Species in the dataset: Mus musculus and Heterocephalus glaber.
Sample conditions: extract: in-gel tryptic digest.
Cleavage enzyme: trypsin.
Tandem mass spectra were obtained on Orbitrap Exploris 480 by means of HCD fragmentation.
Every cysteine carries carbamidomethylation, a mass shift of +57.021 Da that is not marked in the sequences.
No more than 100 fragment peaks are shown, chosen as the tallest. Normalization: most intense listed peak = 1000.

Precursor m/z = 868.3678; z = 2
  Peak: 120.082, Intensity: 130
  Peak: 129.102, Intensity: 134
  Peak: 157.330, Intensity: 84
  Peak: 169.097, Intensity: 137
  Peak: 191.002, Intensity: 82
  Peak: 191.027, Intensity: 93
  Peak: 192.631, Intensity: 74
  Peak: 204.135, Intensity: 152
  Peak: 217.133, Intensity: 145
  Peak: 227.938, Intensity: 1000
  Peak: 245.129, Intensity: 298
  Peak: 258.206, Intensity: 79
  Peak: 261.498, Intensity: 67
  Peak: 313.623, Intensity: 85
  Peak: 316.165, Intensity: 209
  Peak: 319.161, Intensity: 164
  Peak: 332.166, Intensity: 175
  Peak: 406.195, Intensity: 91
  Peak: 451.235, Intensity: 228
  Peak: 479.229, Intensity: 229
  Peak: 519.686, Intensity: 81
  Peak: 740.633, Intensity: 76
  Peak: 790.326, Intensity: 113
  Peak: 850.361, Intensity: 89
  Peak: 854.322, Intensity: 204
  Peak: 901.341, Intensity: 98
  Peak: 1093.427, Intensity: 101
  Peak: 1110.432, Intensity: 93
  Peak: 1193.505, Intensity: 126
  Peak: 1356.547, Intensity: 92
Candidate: FPAYFQQGDM[Oxidation]ESN[Deamidated]GK
Chance of being right: 99%
Precursor mass error: +0.9 ppm | Explained intensity: 49% | Neutral mass: 1734.721 Da | Order not shown by the fragments: F1-P2, G8-E11, G14-K15
Matched peaks:
204.135: y2 +GK
319.161: y3 +N[Deamidated]
406.195: y4 +S
854.322: y8
1110.432: y10 +QQ
245.129: b2 +FP
316.165: b3 +A
479.229: b4 +Y
129.102: y1-H2O
790.326: y8-CH4SO
1193.505: y11-CH4SO
217.133: a2
451.235: a4
120.082: imm F